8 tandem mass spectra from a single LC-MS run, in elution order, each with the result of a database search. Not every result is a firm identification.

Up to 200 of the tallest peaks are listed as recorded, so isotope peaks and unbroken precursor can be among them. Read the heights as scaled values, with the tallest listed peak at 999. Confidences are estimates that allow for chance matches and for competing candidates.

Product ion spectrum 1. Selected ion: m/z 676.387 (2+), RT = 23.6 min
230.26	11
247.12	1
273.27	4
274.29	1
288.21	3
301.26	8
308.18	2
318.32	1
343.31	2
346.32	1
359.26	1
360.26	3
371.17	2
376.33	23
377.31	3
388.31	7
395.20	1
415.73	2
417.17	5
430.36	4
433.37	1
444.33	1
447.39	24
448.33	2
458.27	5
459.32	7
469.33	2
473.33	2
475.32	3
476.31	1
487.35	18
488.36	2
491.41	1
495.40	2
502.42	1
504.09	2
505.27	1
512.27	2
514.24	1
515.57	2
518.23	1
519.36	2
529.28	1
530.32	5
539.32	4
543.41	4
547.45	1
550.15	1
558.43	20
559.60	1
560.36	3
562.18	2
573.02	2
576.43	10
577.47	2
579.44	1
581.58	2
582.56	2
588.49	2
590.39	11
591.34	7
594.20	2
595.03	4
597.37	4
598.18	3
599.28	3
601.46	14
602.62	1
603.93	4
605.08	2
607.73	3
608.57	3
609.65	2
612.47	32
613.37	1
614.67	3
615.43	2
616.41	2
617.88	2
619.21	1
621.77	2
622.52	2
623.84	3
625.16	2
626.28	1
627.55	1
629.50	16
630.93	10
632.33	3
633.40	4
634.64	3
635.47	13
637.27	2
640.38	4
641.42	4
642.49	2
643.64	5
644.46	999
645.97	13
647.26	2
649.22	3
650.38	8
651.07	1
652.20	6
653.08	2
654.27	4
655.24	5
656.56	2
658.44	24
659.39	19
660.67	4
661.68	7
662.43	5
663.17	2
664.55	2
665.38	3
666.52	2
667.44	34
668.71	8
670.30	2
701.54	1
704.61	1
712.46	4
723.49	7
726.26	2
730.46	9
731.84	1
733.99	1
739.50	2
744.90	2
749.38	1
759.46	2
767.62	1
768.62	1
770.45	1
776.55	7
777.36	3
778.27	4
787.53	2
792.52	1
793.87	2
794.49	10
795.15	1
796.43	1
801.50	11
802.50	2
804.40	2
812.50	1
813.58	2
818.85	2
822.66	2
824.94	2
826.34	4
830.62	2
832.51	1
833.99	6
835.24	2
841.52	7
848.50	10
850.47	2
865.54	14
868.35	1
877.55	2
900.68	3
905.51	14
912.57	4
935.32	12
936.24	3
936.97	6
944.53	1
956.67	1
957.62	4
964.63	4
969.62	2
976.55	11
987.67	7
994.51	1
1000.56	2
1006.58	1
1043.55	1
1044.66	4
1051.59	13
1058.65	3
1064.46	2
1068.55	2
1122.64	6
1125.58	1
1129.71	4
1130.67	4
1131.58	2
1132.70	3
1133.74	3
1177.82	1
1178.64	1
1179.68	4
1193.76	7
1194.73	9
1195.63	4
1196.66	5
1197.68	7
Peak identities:
m/z 376.33: y1
m/z 447.39: y2
m/z 612.47: b5-NH3
m/z 667.44: precursor-H2O++
m/z 377.31: y1 iso1
m/z 448.33: y2 iso1
m/z 613.37: b5-NH3 iso1
Interpretation: (+229.16)-ASVAAM(+15.99)EAK(+229.16)
Match confidence: 0.90
Other candidates: none found
Theoretical neutral mass: 1350.7583 Da
Protein match: TP53-binding protein 1 (TP53BP1, Q12888)
Residues: 268-276

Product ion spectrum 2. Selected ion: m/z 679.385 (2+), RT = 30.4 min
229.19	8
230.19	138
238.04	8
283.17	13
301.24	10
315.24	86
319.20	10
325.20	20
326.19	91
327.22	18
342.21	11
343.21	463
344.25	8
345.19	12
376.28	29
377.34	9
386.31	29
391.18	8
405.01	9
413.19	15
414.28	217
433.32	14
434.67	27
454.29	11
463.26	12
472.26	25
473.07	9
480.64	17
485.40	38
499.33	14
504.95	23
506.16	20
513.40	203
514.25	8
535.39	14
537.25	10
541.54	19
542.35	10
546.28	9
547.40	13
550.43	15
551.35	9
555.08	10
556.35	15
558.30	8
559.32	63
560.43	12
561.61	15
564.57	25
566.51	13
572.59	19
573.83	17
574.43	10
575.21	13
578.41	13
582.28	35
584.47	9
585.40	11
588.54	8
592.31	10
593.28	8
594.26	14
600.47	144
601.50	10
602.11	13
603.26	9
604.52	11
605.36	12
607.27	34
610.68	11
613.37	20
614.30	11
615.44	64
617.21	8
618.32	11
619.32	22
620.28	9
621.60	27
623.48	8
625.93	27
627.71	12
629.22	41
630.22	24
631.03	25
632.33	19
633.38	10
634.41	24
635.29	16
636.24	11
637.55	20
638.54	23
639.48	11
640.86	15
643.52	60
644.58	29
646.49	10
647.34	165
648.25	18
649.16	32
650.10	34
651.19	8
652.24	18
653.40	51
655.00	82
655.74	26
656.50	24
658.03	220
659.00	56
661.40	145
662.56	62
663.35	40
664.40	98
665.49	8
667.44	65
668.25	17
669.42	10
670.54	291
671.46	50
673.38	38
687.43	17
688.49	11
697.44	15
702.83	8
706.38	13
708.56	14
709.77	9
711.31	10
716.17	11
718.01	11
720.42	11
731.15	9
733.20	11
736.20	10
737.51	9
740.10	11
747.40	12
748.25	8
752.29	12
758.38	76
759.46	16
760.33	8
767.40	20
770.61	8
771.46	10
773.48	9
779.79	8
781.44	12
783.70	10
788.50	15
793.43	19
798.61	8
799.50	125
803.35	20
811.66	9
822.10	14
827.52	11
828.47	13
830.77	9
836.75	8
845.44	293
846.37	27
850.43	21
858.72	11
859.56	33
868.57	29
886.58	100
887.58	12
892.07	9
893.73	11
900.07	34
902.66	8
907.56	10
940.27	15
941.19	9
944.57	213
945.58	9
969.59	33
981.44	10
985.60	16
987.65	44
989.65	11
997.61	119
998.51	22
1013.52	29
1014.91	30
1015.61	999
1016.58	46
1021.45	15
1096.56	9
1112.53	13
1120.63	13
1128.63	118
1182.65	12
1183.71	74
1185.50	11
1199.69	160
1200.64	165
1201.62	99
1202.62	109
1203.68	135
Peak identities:
m/z 343.21: y3
m/z 472.26: y4
m/z 559.32: y5
m/z 758.38: y7
m/z 845.44: y8
m/z 944.57: y9
m/z 414.28: b2
m/z 513.40: b3
m/z 600.47: b4
m/z 671.46: b5
m/z 799.50: b6
m/z 886.58: b7
m/z 1183.71: b10
m/z 326.19: y3-NH3
m/z 653.40: b5-H2O
m/z 868.57: b7-H2O
m/z 997.61: b8-H2O
m/z 315.24: a1
m/z 386.31: a2
m/z 485.40: a3
m/z 1015.61: y10 or b8
m/z 670.54: precursor-H2O++
m/z 473.07: y4 iso1
m/z 514.25: b3 iso1
m/z 560.43: y5 iso1
m/z 601.50: b4 iso1
m/z 759.46: y7 iso1
m/z 846.37: y8 iso1
m/z 887.58: b7 iso1
m/z 945.58: y9 iso1
Interpretation: (+229.16)-LAVSAQSEPAR
Match confidence: 0.99
Other candidates: none found
Theoretical neutral mass: 1356.7564 Da
Protein match: Small subunit processome component 20 homolog (UTP20, O75691)
Residues: 2251-2261

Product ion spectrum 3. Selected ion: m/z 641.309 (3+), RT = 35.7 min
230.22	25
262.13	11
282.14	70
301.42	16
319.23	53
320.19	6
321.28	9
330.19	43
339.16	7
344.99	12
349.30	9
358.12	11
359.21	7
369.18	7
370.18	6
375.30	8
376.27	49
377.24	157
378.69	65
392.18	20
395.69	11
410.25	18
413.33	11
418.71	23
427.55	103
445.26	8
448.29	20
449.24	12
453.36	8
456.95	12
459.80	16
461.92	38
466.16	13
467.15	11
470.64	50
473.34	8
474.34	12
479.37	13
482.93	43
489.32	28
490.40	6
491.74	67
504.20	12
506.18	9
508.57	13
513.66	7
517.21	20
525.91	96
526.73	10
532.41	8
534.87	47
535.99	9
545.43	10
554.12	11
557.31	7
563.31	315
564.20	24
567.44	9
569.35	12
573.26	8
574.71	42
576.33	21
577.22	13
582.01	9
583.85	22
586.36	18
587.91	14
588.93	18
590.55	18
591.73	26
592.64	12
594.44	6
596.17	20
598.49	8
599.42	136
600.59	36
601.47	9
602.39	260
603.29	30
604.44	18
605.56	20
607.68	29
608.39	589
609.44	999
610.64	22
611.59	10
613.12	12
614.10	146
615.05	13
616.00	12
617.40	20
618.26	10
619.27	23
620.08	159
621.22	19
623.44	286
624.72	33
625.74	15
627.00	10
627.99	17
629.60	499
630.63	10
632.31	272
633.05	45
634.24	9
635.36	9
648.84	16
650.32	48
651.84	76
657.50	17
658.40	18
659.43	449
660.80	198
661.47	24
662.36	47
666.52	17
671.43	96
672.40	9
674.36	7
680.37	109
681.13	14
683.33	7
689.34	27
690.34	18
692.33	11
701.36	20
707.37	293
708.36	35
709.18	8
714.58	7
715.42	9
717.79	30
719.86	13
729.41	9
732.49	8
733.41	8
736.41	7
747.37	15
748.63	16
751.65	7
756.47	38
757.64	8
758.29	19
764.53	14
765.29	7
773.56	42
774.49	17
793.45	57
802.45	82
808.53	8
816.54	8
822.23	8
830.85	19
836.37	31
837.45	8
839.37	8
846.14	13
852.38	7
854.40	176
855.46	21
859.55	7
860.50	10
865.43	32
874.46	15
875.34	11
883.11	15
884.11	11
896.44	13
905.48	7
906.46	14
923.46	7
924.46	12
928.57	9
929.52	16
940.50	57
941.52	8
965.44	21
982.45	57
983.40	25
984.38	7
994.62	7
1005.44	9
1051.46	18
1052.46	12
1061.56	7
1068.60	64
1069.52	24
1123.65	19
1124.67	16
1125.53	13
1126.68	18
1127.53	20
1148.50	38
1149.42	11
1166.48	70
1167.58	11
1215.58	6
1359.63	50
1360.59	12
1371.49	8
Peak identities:
m/z 319.23: y3
m/z 563.31: y5
m/z 282.14: y5++
m/z 650.32: y6
m/z 707.37: y7
m/z 854.40: y8
m/z 982.45: y9
m/z 491.74: y9++
m/z 1166.48: y11
m/z 583.85: y11++
m/z 660.80: y13++
m/z 773.56: y15++
m/z 377.24: b1
m/z 602.39: b3
m/z 659.43: b4
m/z 756.47: b5
m/z 940.50: b7
m/z 1068.60: b8
m/z 534.87: b8++
m/z 608.39: b9++
m/z 1359.63: b11
m/z 680.37: b11++
m/z 802.45: b13++
m/z 448.29: y4-H2O
m/z 689.34: y7-H2O
m/z 965.44: y9-NH3
m/z 1148.50: y11-H2O
m/z 623.44: y12-H2O++
m/z 525.91: b8-H2O++
m/z 599.42: b9-H2O++
m/z 671.43: b11-H2O++
m/z 793.45: b13-H2O++
m/z 865.43: b15-H2O++
m/z 427.55: y8++ or b6++
m/z 632.31: y12++ or y6-H2O
m/z 564.20: y5 iso1
m/z 603.29: b3 iso1
m/z 708.36: y7 iso1
m/z 757.64: b5 iso1
m/z 855.46: y8 iso1
m/z 941.52: b7 iso1
m/z 983.40: y9 iso1
m/z 1149.42: y11-H2O iso1
m/z 1167.58: y11 iso1
m/z 1360.59: b11 iso1
Interpretation: (+229.16)-FPQGPPSQM(+15.99)GSPM(+15.99)GSR
Match confidence: 0.99
Other candidates: none found
Theoretical neutral mass: 1920.9025 Da
Protein match: Paraspeckle component 1 (PSPC1, Q8WXF1)
Residues: 467-482

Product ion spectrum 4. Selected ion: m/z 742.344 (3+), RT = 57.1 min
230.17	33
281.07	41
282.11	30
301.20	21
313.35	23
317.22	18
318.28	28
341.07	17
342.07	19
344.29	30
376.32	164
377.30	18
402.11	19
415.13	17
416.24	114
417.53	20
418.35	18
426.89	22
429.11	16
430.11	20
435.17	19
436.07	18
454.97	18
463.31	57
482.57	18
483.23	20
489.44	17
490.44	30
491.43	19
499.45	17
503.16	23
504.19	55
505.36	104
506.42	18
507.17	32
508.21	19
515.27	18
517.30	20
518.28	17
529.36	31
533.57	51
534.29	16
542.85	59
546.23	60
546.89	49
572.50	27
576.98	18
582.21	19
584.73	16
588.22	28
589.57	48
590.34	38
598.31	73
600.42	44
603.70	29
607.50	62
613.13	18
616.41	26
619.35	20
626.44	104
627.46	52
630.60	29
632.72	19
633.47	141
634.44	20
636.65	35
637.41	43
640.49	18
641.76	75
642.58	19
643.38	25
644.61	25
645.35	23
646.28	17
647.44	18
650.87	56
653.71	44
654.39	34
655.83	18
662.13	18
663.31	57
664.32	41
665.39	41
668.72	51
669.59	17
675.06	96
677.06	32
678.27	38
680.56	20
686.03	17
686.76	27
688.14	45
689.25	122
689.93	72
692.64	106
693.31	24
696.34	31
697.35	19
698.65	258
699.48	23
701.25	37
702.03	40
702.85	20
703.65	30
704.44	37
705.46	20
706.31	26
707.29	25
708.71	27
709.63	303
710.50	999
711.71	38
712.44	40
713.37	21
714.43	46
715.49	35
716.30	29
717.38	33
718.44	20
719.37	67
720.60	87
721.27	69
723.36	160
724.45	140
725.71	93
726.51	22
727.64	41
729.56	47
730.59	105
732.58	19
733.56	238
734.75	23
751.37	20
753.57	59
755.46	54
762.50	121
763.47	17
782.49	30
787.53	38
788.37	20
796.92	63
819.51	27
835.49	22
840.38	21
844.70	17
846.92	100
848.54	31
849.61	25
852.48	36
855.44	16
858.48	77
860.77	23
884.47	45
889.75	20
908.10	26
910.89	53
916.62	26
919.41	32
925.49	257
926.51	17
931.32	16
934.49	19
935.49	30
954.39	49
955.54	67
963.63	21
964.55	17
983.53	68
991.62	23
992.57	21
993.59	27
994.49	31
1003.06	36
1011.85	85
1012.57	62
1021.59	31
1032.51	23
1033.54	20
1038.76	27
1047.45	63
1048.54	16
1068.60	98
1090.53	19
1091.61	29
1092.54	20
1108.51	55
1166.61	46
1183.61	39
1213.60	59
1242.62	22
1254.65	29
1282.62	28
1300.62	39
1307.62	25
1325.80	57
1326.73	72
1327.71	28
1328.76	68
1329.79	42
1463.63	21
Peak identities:
m/z 376.32: y1
m/z 505.36: y2
m/z 633.47: y3
m/z 762.50: y4
m/z 925.49: y5
m/z 1012.57: y6
m/z 1242.62: y8
m/z 344.29: b1
m/z 751.37: b4
m/z 983.53: b6
m/z 1213.60: b8
m/z 1300.62: b9
m/z 1463.63: b10
m/z 723.36: a4 or b10-H2O++
m/z 377.30: y1 iso1
m/z 506.42: y2 iso1
m/z 634.44: y3 iso1
m/z 763.47: y4 iso1
m/z 926.51: y5 iso1
Interpretation: (+229.16)-NEM(+15.99)MTMTESYEQEK(+229.16)
Match confidence: 0.40
Other candidates: (+229.16)-NEMM(+15.99)TMTESYEQEK(+229.16) - 0.40; (+229.16)-NEMMTM(+15.99)TESYEQEK(+229.16) - 0.10
Protein match: Protein Spindly (SPDL1, Q96EA4)
Residues: 46-59

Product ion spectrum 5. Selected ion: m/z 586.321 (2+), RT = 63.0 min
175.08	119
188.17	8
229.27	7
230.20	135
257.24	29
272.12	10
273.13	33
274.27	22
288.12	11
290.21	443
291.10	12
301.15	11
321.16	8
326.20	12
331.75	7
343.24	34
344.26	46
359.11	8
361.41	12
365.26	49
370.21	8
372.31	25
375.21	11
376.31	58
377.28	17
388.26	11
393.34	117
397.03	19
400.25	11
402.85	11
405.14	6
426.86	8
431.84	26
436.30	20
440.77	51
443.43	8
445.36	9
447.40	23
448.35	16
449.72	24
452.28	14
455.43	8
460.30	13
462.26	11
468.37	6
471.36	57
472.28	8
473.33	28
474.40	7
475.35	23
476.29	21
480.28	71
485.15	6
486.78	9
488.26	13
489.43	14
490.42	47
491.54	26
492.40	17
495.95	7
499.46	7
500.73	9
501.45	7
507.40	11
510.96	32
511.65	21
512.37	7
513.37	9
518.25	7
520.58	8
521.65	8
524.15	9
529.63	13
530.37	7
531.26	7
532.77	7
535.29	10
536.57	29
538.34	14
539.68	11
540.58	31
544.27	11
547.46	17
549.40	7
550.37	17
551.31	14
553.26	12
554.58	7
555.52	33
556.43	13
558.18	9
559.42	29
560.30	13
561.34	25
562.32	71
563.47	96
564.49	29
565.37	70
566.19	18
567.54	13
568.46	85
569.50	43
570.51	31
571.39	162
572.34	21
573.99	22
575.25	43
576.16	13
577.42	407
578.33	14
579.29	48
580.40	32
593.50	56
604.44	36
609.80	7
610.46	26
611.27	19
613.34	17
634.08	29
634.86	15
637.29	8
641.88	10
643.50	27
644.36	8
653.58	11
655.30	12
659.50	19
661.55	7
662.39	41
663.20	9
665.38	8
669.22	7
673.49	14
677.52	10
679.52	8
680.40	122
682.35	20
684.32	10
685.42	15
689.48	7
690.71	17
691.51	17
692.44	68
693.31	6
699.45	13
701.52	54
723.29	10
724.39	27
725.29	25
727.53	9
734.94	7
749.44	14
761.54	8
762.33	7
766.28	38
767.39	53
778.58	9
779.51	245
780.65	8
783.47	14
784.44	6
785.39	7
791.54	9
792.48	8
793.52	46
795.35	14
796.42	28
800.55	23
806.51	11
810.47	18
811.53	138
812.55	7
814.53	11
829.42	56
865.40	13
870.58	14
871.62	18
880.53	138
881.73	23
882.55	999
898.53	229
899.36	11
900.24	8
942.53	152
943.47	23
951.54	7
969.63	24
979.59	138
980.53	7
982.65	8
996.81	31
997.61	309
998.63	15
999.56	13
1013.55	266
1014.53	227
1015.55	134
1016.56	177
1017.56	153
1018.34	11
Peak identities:
m/z 175.08: y1
m/z 274.27: y2
m/z 579.29: y5
m/z 290.21: y5++
m/z 692.44: y6
m/z 779.51: y7
m/z 393.34: b1
m/z 480.28: b2
m/z 593.50: b3
m/z 680.40: b4
m/z 811.53: b5
m/z 898.53: b6
m/z 997.61: b7
m/z 257.24: y2-NH3
m/z 343.24: y3-H2O
m/z 344.26: y3-NH3
m/z 475.35: y4-NH3
m/z 561.34: y5-H2O
m/z 562.32: y5-NH3
m/z 662.39: b4-H2O
m/z 793.52: b5-H2O
m/z 880.53: b6-H2O
m/z 979.59: b7-H2O
m/z 365.26: a1
m/z 565.37: a3
m/z 969.63: a7
m/z 577.42: precursor-H2O++
m/z 663.20: b4-H2O iso1
m/z 693.31: y6 iso1
m/z 780.65: y7 iso1
m/z 812.55: b5 iso1
m/z 899.36: b6 iso1
m/z 980.53: b7-H2O iso1
m/z 998.63: b7 iso1
Interpretation: (+229.16)-YSLSMSVR
Match confidence: 0.99
Other candidates: none found
Theoretical neutral mass: 1170.6270 Da
Protein match: Trafficking protein particle complex subunit 8 (TRAPPC8, Q9Y2L5)
Residues: 866-873

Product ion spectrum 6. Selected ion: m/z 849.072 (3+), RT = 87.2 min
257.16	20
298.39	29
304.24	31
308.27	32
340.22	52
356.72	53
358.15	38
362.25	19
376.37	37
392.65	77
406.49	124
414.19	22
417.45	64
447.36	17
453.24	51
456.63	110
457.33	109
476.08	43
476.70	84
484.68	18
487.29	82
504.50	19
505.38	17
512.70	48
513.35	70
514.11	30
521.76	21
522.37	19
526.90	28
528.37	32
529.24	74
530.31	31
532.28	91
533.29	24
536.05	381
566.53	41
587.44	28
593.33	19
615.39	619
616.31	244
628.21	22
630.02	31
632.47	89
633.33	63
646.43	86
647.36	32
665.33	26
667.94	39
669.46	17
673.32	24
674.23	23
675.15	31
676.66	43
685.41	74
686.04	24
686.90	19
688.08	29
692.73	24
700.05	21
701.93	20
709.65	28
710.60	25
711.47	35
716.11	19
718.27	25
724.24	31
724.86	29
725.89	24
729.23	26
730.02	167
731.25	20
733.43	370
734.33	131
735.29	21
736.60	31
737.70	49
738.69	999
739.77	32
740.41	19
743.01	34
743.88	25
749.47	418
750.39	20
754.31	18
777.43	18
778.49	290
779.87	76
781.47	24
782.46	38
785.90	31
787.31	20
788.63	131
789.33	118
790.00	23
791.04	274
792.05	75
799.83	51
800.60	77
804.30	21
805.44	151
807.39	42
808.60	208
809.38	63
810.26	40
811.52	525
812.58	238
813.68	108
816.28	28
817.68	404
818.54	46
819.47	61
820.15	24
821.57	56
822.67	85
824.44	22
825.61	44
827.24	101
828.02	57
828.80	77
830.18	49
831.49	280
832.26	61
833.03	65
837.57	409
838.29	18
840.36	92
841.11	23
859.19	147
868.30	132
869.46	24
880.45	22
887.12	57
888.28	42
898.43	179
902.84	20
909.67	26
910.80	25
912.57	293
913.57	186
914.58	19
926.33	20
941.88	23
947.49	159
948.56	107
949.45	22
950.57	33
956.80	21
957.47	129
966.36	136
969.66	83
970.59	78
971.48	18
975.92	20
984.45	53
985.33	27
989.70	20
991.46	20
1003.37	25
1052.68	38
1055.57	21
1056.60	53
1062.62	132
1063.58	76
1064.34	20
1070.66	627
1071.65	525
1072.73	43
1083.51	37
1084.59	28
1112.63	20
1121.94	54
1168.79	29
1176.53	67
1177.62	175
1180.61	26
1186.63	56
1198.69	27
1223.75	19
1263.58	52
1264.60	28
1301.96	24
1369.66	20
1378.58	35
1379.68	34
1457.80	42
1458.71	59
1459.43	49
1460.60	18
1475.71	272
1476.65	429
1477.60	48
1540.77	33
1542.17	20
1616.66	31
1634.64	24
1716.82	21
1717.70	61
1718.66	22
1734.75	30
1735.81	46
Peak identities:
m/z 304.24: y2
m/z 532.28: y4
m/z 646.43: y5
m/z 733.43: y6
m/z 947.49: y8
m/z 1062.62: y9
m/z 1176.53: y10
m/z 1263.58: y11
m/z 632.47: y11++
m/z 1378.58: y12
m/z 1475.71: y13
m/z 738.69: y13++
m/z 789.33: y14++
m/z 817.68: y15++
m/z 1734.75: y16
m/z 868.30: y16++
m/z 966.36: y18++
m/z 487.29: b2
m/z 615.39: b3
m/z 811.52: b5
m/z 406.49: b5++
m/z 912.57: b6
m/z 969.66: b7
m/z 1070.66: b8
m/z 536.05: b8++
m/z 831.49: y7-NH3
m/z 808.60: y15-H2O++
m/z 791.04: b13-H2O++
m/z 587.44: a3
m/z 533.29: y4 iso1
m/z 616.31: b3 iso1
m/z 647.36: y5 iso1
m/z 734.33: y6 iso1
m/z 812.58: b5 iso1
m/z 913.57: b6 iso1
m/z 948.56: y8 iso1
m/z 1063.58: y9 iso1
m/z 1071.65: b8 iso1
m/z 1264.60: y11 iso1
m/z 1379.68: y12 iso1
Interpretation: (+229.16)-AWQPVTGTPDSNDVDSNDLER
Match confidence: 0.99
Other candidates: none found
Theoretical neutral mass: 2544.1931 Da
Protein match: Protein spinster homolog 3 (SPNS3, Q6ZMD2)
Residues: 478-498

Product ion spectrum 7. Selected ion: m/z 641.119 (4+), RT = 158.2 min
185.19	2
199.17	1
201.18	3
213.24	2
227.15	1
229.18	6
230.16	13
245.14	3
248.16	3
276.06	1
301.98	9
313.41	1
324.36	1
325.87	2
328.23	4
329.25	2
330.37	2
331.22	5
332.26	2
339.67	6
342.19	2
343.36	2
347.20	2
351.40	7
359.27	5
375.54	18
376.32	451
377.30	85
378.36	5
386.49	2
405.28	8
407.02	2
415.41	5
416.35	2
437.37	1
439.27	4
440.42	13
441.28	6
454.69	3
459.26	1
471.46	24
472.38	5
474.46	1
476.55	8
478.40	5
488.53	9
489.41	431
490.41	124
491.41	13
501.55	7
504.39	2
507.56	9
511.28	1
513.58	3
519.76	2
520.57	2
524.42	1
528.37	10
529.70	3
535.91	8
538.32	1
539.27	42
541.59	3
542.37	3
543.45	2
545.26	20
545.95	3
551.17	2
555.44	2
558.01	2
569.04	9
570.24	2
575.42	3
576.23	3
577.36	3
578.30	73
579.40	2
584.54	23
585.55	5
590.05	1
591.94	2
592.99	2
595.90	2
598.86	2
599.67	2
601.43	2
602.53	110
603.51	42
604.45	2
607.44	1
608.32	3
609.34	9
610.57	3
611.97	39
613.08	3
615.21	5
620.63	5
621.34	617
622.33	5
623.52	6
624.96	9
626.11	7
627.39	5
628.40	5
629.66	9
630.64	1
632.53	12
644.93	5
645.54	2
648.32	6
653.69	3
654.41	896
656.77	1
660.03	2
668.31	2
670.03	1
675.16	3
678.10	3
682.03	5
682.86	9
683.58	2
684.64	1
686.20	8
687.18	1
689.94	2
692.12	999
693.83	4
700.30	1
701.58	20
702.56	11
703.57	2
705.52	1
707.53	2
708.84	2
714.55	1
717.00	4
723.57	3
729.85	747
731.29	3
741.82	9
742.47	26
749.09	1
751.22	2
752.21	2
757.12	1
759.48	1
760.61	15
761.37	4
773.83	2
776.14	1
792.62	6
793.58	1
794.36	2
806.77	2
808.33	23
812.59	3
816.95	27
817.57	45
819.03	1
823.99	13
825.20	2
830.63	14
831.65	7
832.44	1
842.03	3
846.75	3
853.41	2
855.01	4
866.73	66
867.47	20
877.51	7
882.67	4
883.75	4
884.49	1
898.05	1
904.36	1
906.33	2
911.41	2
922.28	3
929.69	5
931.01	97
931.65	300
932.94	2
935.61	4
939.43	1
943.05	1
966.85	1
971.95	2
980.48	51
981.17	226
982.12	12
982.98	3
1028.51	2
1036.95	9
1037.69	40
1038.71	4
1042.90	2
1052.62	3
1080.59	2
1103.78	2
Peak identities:
m/z 376.32: y1
m/z 489.41: y2
m/z 602.53: y3
m/z 701.58: y4
m/z 816.95: b14++
m/z 866.73: b15++
m/z 578.30: b15+++
m/z 931.01: b16++
m/z 621.34: b16+++
m/z 980.48: b17++
m/z 654.41: b17+++
m/z 692.12: b18+++
m/z 729.85: b19+++
m/z 471.46: y2-H2O
m/z 377.30: y1 iso1
m/z 472.38: y2-H2O iso1
m/z 490.41: y2 iso1
m/z 603.51: y3 iso1
m/z 702.56: y4 iso1
Interpretation: (+229.16)-TPLHMAASEGHASIVEVLLK(+229.16)
Match confidence: 0.90
Other candidates: none found
Theoretical neutral mass: 2560.4453 Da
Protein match: GA-binding protein subunit beta-1 (GABPB1, Q06547)
Residues: 73-92

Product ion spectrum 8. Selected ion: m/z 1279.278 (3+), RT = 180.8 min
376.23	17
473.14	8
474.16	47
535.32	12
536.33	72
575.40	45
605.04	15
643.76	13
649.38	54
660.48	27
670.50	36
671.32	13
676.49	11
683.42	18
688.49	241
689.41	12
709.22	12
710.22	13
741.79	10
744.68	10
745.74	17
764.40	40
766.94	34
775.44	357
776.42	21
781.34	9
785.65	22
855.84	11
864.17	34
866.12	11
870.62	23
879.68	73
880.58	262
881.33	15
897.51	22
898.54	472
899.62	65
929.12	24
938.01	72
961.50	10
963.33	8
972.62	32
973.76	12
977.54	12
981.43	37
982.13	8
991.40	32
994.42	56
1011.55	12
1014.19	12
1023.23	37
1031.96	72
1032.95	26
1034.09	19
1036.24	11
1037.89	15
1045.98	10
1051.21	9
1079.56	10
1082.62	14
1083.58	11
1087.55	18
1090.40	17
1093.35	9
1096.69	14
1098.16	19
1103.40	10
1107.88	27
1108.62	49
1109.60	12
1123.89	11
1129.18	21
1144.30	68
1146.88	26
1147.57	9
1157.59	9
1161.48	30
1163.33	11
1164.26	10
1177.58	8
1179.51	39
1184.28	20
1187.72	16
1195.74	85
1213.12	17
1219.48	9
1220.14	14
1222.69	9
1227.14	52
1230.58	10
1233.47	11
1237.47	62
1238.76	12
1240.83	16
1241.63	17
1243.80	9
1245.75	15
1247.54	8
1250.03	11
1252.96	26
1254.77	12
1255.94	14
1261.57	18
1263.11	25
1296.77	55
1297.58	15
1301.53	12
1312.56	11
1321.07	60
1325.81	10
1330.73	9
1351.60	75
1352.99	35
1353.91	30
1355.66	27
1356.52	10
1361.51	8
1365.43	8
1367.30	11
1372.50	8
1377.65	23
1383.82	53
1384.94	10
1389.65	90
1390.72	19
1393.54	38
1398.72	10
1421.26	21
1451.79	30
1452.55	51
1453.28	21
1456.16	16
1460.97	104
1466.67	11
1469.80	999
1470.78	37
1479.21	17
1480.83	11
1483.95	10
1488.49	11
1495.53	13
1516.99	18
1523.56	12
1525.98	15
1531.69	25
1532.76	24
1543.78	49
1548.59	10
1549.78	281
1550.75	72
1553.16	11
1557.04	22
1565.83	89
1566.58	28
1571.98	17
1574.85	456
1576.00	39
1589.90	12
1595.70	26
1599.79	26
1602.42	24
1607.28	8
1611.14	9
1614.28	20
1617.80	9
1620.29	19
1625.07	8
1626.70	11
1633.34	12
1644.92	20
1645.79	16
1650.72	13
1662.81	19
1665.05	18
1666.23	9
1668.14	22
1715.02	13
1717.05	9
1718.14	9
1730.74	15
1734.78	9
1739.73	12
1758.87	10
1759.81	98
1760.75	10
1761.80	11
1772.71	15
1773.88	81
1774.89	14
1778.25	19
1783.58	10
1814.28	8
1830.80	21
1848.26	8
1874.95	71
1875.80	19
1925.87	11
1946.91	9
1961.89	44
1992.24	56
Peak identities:
m/z 536.33: y2
m/z 649.38: y3
m/z 764.40: y4
m/z 994.42: y6
m/z 1108.62: y7
m/z 1351.60: y9
m/z 1549.78: y11
m/z 775.44: y11++
m/z 1759.81: y13
m/z 1031.96: y16++
m/z 1227.14: y19++
m/z 1321.07: y21++
m/z 1377.65: y22++
m/z 1421.26: y23++
m/z 1469.80: y24++
m/z 1574.85: y26++
m/z 474.16: b2
m/z 575.40: b3
m/z 688.49: b4
m/z 898.54: b6
m/z 1195.74: b9
m/z 1296.77: b10
m/z 1383.82: b11
m/z 1543.78: b12
m/z 1644.92: b13
m/z 1773.88: b14
m/z 1531.69: y11-H2O
m/z 1460.97: y24-H2O++
m/z 1565.83: y26-H2O++
m/z 880.58: y13++ or b6-H2O
m/z 689.41: b4 iso1
m/z 899.62: b6 iso1
m/z 1109.60: y7 iso1
m/z 1297.58: b10 iso1
m/z 1384.94: b11 iso1
m/z 1550.75: y11 iso1
m/z 1645.79: b13 iso1
m/z 1760.75: y13 iso1
m/z 1774.89: b14 iso1
Interpretation: (+229.16)-EDTIPIPSLTSC(+57.02)TETSDPLPTNENDDDIC(+57.02)K(+229.16)
Match confidence: 0.99
Other candidates: none found
Theoretical neutral mass: 3834.8069 Da
Protein match: Eukaryotic translation initiation factor 4 gamma 3 (EIF4G3, O43432)
Residues: 308-337

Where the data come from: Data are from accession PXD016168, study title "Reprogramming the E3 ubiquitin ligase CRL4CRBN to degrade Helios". The biological source of the sample is Homo sapiens. The sample: run type: fraction series; strain: Jurkat; material: cells; health: T-cell acute lymphoblastic leukemia cell line; time: 4 hours; tmt channels: vehicle (DMSO) x3, ALV1 1 µM, ALV2 1 µM; fraction: 10. The peptides result from digestion with trypsin. MS/MS on Orbitrap Fusion Lumos, fragmentation by CID. Fragment m/z values are accurate only to about 0.5.